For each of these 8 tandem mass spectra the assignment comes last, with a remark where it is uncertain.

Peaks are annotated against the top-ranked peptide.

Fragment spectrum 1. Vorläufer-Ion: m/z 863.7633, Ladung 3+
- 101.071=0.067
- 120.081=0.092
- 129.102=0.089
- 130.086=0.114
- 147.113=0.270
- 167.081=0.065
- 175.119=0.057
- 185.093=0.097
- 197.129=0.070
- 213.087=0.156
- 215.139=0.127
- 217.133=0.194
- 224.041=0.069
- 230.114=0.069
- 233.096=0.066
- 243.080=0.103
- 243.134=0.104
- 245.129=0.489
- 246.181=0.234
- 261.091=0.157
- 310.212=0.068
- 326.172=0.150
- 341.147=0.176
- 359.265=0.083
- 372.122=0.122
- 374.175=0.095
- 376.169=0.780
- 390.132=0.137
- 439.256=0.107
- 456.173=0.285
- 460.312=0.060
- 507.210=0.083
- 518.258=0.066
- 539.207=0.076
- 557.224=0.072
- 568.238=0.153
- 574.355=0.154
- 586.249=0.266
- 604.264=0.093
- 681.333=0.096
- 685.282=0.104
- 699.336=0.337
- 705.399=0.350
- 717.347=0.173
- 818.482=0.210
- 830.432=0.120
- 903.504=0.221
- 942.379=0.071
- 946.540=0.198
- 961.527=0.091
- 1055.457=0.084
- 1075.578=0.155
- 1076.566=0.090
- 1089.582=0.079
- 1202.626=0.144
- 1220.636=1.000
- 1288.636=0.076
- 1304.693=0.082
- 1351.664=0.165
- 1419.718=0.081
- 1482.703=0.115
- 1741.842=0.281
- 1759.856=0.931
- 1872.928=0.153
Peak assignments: 147.113 y1, 246.181 y2, 359.265 y3, 460.312 y4, 574.355 y5, 705.399 y6, 818.482 y7, 946.540 y8, 1075.578 y9, 1304.693 y11, 1419.718 y12, 1759.856 y15, 1872.928 y16, 261.091 b2, 390.132 b3, 604.264 b5, 717.347 b6, 830.432 b7, 129.102 y1-H2O, 130.086 y1-NH3, 1741.842 y15-H2O, 243.080 b2-H2O, 372.122 b3-H2O, 586.249 b5-H2O, 699.336 b6-H2O, 233.096 a2, 185.093 internal-PD-CO, 197.129 internal-LT-H2O, 213.087 internal-PD, 215.139 internal-LT, 230.114 internal-TQ, 243.134 internal-EL, 326.172 internal-IPD, 341.147 internal-PDQ, 374.175 internal-MEL, 439.256 internal-LIPD, 456.173 internal-PDQD, 557.224 internal-PDQDT, 685.282 internal-PDQDTQ, 101.071 imm Q
Proposed peptide: EMELTLIPDQDTQEQIMNTIVK, 99%
Mods: none; Molecular formula: C110H185N27O40S2; Species: Bacillus subtilis; Order not fixed by the main ion series: E1-M2, L4-T5, P8-Q10, T12-Q13

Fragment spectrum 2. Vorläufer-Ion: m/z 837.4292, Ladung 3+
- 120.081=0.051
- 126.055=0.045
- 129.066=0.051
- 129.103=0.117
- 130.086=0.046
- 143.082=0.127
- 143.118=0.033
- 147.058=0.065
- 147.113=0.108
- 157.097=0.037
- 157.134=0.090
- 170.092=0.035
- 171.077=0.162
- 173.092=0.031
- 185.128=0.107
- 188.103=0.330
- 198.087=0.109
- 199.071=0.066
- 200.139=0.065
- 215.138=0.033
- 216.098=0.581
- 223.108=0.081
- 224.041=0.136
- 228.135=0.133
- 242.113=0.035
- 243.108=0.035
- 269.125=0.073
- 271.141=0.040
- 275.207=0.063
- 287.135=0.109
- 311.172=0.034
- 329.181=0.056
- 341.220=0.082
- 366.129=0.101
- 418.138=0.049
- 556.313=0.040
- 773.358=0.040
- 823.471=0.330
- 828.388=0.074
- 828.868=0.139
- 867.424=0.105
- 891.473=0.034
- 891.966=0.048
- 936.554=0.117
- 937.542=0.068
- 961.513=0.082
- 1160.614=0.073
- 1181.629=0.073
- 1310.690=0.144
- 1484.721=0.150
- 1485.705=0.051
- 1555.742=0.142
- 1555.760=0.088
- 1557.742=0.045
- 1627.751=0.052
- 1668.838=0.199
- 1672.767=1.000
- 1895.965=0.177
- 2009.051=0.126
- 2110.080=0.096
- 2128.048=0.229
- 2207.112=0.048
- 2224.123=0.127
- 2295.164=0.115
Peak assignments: 147.113 y1, 275.207 y2, 823.471 y8, 936.554 y9, 1181.629 y11, 1310.690 y12, 1484.721 y13, 1555.760 y14, 1668.838 y15, 891.473 y16 2+, 1895.965 y17, 2009.051 y18, 2110.080 y19, 2224.123 y20, 2295.164 y21, 216.098 b2, 287.135 b3, 129.103 y1-H2O, 130.086 y1-NH3, 2207.112 y20-NH3, 198.087 b2-H2O, 199.071 b2-NH3, 269.125 b3-H2O, 188.103 a2, 157.134 internal-IA-CO, 173.092 internal-TA, 185.128 internal-IA, 200.139 internal-LN-CO, 215.138 internal-TL, 228.135 internal-LN, 311.172 internal-NTL-H2O, 329.181 internal-NTL, 341.220 internal-LNI, 418.138 internal-C[+71.0371]EN, 120.081 imm F
Proposed peptide: NTANTLNIIAC[+71.0371]ENMIGGSSFLKK, 90%
Species: Bacillus subtilis

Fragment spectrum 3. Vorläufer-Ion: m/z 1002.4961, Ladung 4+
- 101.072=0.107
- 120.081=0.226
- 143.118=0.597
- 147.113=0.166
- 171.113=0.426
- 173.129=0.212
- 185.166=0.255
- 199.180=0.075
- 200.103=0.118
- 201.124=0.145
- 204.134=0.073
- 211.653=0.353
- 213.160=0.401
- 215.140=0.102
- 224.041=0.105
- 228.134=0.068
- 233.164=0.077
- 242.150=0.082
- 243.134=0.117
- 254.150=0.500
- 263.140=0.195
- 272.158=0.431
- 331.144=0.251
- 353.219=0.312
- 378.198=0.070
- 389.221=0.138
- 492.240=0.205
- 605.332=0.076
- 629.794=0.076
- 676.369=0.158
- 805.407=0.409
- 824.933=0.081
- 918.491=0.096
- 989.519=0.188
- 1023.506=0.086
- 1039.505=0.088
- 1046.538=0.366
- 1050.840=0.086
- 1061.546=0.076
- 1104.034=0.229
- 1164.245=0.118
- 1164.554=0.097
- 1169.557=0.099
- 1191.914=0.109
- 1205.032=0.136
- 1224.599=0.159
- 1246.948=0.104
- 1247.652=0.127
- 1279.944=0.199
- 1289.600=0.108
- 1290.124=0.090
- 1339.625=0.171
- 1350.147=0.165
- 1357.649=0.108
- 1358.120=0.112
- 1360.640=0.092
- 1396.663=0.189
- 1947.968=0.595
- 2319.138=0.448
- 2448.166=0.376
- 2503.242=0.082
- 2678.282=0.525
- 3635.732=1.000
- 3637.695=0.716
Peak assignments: 147.113 y1, 204.134 y2, 378.198 y4, 492.240 y5, 605.332 y6, 676.369 y7, 805.407 y8, 918.491 y9, 989.519 y10, 1046.538 y11, 1357.649 y26 2+, 171.113 b2, 272.158 b3, 254.150 b3-H2O, 353.219 b4-H2O, 143.118 a2, 242.150 internal-ALG, 389.221 internal-AVFA, 101.072 imm Q, 120.081 imm F
Proposed peptide: GLTVMENLLQGHPDIQAVFAHNDEM[Oxidation]ALGALEAINSSGK, 65% / GLTVM[Oxidation]ENLLQGHPDIQAVFAHNDEMALGALEAINSSGK, 20%
Species: Bacillus subtilis

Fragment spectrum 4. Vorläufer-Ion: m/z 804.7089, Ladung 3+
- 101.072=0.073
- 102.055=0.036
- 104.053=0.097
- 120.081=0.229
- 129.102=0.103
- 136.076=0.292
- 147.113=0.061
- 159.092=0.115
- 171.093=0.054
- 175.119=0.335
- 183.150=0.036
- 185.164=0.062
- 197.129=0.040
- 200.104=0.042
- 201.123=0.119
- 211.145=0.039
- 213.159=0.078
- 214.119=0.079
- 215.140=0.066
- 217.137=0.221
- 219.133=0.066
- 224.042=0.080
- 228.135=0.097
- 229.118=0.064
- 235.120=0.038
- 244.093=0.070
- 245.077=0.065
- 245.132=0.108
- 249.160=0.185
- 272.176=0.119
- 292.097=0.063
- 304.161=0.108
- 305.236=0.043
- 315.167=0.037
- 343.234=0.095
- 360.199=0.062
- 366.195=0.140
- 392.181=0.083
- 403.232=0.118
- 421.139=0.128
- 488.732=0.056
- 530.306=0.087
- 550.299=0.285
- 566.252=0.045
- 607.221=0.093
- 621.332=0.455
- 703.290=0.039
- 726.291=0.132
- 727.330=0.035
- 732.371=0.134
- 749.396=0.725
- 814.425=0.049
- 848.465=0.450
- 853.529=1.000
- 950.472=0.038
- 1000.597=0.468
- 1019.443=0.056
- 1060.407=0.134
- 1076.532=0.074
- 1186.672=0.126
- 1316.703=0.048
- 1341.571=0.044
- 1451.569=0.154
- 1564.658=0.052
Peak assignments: 175.119 y1, 304.161 y2, 403.232 y3, 550.299 y4, 621.332 y5, 749.396 y6, 848.465 y7, 392.181 b3, 727.330 b6, 1019.443 b8, 1451.569 b12, 726.291 b12 2+, 1564.658 b13, 732.371 y6-NH3, 366.195 y6-H2O 2+, 249.160 a2, 185.164 internal-LV-CO, 200.104 internal-QA, 201.123 internal-DL-CO, 213.159 internal-LV, 228.135 internal-VQ, 229.118 internal-DL, 235.120 internal-PH, 245.077 internal-ED, 101.072 imm Q, 102.055 imm E, 104.053 imm M, 120.081 imm F, 136.076 imm Y
Proposed peptide: IYDPHTYEGMEDLVQAFVER, 98%
Mods: none; Molecular formula: C108H158N26O35S; Species: Bacillus subtilis; Order not fixed by the main ion series: I1-D3, P4-T6, Y7-E8, G9-D12

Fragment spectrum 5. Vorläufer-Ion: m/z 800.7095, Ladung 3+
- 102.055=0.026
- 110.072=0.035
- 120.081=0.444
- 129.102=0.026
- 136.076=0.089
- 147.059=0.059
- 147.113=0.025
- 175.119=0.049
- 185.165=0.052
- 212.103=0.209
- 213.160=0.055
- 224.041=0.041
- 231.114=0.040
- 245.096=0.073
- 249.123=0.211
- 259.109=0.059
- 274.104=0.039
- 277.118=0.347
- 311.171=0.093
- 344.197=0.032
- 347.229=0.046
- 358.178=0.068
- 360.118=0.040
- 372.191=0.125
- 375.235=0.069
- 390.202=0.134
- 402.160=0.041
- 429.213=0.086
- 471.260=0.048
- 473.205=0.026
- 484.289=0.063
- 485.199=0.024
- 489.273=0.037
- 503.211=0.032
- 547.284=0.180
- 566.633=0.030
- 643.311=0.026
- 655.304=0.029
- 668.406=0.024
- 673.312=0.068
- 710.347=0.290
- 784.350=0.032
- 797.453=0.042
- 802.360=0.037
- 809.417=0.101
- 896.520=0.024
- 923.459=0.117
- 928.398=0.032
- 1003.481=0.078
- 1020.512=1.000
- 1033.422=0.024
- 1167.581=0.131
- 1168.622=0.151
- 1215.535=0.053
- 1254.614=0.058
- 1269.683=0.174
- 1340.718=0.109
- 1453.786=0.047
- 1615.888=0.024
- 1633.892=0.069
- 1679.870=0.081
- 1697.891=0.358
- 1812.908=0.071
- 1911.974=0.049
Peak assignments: 175.119 y1, 375.235 y3, 547.284 y5, 710.347 y6, 809.417 y7, 923.459 y8, 1020.512 y9, 1167.581 y10, 1254.614 y11, 274.104 b3, 402.160 b4, 503.211 b5, 673.312 b7, 802.360 b8, 1033.422 b10, 1003.481 y9-NH3, 485.199 b5-H2O, 655.304 b7-H2O, 784.350 b8-H2O, 1215.535 b12-H2O, 212.103 internal-PN, 311.171 internal-PNV, 102.055 imm E, 120.081 imm F, 136.076 imm Y
Proposed peptide: SGEQTGIEGC[+71.0371]LSFPNVYGDVTR, 90%
Species: Bacillus subtilis

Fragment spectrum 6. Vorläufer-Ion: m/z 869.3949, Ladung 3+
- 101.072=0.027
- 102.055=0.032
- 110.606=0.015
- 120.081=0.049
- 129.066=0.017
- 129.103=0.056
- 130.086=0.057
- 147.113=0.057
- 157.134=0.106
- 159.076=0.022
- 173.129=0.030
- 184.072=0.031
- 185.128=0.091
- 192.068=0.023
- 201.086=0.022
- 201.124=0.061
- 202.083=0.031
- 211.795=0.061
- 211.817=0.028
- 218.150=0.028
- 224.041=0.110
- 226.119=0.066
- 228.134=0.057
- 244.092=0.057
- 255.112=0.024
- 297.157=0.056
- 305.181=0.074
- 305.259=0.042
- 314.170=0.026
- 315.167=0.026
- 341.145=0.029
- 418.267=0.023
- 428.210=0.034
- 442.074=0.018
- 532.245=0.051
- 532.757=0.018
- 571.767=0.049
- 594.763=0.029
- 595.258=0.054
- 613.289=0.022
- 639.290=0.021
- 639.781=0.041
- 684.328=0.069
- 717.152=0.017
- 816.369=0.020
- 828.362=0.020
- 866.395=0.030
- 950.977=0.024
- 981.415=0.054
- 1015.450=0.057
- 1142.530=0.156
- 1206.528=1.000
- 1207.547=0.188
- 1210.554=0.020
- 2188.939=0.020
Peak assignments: 147.113 y1, 218.150 y2, 305.181 y3, 418.267 y4, 866.395 y8, 981.415 y9, 1206.528 y11, 639.290 y12 2+, 185.128 b2, 428.210 b4, 613.289 b6, 684.328 b7, 1015.450 b10, 2188.939 b21, 129.103 y1-H2O, 130.086 y1-NH3, 201.124 y2-NH3, 1142.530 y11-CH4SO, 594.763 y11-H2O 2+, 595.258 y11-NH3 2+, 157.134 a2, 159.076 internal-SA, 184.072 internal-NS-H2O, 201.086 internal-AE, 202.083 internal-NS, 226.119 internal-PQ, 228.134 internal-LN, 244.092 internal-DQ, 297.157 internal-APQ, 314.170 internal-AEL, 315.167 internal-LNS, 341.145 internal-PQD, 101.072 imm Q, 102.055 imm E
Proposed peptide: ALDQANAMAELNSAPQDDM[Oxidation]ADLSAK, 99%
Mods: oxidation on M19; Molecular formula: C105H172N30O43S2; Species: Bacillus subtilis; Order not fixed by the main ion series: A1-L2, D3-Q4, A5-N6, M8-E10, L11-S13, P15-Q16, D18-D21

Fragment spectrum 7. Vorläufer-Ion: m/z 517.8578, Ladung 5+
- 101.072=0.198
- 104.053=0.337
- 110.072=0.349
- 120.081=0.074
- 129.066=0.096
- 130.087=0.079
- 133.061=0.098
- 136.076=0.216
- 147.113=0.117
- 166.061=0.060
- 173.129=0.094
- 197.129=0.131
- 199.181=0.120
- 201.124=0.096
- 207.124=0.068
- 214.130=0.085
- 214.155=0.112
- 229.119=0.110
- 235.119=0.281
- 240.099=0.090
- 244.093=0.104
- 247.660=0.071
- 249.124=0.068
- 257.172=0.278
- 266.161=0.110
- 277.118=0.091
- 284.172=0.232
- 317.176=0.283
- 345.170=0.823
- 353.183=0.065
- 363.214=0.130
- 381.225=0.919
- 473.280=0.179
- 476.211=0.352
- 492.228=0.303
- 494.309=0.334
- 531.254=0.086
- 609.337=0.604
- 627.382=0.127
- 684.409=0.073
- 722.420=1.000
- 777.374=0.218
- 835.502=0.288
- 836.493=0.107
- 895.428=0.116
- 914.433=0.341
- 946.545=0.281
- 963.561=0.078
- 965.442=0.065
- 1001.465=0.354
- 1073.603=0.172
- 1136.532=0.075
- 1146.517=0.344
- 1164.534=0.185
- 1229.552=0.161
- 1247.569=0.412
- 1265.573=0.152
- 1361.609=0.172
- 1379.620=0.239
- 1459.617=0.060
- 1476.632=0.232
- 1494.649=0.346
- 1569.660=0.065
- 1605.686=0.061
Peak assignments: 147.113 y1, 284.172 y2, 381.225 y3, 494.309 y4, 247.660 y4 2+, 609.337 y5, 722.420 y6, 835.502 y7, 963.561 y8, 214.130 b2, 345.170 b3, 476.211 b4, 777.374 b7, 914.433 b8, 1001.465 b9, 1164.534 b10, 1265.573 b11, 1379.620 b12, 1494.649 b13, 130.087 y1-NH3, 266.161 y2-H2O, 363.214 y3-H2O, 946.545 y8-NH3, 473.280 y8-H2O 2+, 1073.603 y9-H2O, 492.228 b9-H2O 2+, 1146.517 b10-H2O, 1247.569 b11-H2O, 1361.609 b12-H2O, 1476.632 b13-H2O, 1605.686 b14-NH3, 317.176 a3, 1136.532 a10, 173.129 internal-TV-CO, 201.124 internal-TV, 207.124 internal-PH-CO, 229.119 internal-LD, 235.119 internal-PH, 244.093 internal-DQ, 101.072 imm Q, 104.053 imm M, 110.072 imm H, 136.076 imm Y
Proposed peptide: RGMMTTVHSYTNDQQILDLPHK, 99%
Mods: none; Molecular formula: C110H177N33O35S2; Species: Bacillus subtilis; Order not fixed by the main ion series: R1-G2, T5-V7

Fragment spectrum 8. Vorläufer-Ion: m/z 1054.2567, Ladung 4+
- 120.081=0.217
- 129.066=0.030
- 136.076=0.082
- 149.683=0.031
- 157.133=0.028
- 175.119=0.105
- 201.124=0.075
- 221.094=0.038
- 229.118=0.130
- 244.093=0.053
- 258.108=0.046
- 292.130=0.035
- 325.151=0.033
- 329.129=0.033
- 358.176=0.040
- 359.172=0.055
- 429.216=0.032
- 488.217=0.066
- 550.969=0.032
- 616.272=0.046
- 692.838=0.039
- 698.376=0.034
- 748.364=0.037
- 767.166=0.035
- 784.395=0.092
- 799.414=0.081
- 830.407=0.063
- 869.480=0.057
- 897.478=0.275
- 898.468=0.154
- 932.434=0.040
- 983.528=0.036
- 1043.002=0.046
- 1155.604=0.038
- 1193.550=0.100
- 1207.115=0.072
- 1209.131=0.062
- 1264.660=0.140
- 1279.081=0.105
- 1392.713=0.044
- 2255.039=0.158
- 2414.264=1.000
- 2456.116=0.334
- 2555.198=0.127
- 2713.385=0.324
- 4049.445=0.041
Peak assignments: 1155.604 y10, 2456.116 y22, 2555.198 y23, 784.395 b7, 897.478 b8, 692.838 b12 2+, 830.407 b14 2+, 748.364 b13-NH3 2+, 869.480 a8, 258.108 internal-AEG, 359.172 internal-PFN, 616.272 internal-PFNEQ, 120.081 imm F, 136.076 imm Y
Proposed peptide: RALEEANLPFNEQFVAEGDYTYDSGLEALQHLMSLDK, 60%

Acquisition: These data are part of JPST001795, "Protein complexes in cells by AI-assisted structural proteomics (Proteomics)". Taxonomy: Bacillus subtilis subsp. subtilis str. 168. Cleavage enzyme: trypsin. Source instrument: Q Exactive.